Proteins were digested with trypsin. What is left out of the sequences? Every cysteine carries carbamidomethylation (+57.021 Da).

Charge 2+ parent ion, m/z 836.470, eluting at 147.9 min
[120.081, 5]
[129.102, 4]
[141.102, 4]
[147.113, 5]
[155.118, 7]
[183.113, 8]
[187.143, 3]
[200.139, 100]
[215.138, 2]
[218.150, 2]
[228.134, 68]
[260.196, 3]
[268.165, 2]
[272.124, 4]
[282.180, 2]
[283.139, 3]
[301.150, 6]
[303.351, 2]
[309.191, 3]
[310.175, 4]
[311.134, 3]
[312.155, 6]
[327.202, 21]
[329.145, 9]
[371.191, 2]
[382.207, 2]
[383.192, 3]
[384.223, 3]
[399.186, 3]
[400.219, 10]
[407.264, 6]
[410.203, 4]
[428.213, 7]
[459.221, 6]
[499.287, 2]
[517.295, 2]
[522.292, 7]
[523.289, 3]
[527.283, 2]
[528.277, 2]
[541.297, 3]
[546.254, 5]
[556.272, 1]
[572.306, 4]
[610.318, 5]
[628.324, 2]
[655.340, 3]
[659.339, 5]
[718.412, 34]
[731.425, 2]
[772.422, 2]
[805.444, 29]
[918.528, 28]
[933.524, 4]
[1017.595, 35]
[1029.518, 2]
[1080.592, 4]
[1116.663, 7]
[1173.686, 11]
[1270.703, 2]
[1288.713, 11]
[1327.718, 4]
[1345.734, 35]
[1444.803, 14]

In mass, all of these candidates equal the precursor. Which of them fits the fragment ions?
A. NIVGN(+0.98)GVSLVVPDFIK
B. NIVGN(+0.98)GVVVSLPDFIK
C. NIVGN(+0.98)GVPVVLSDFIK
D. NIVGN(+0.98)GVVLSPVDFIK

D fits best.

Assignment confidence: firm
Peak assignments: y1+ +K = 147.113; y2+ +I = 260.196; y3+ +F = 407.264; y4+ +D = 522.292; y6+ +PV = 718.412; y7+ +S = 805.444; y8+ +L = 918.528; y9+ +V = 1017.595; y10+ +V = 1116.663; y11+ +G = 1173.686; y12+ +N(+0.98) = 1288.713; y13+ +G = 1345.734; y14+ +V = 1444.803; b2+ +NI = 228.134; b3+ +V = 327.202; b4+ +G = 384.223; b6+ +N(+0.98)G = 556.272; b7+ +V = 655.340; y1-H2O+ = 129.102; y12-H2O+ = 1270.703; y13-H2O+ = 1327.718; b3-H2O+ = 309.191; b3-NH3+ = 310.175; a2+ = 200.139; a6+ = 528.277; internal VGN(+0.98) = 272.124; internal PVD = 312.155; internal VGN(+0.98)G = 329.145; internal N(+0.98)GVV = 371.191; internal SPVD = 399.186; internal PVDF = 459.221; internal PVDFI = 572.306; F immonium = 120.081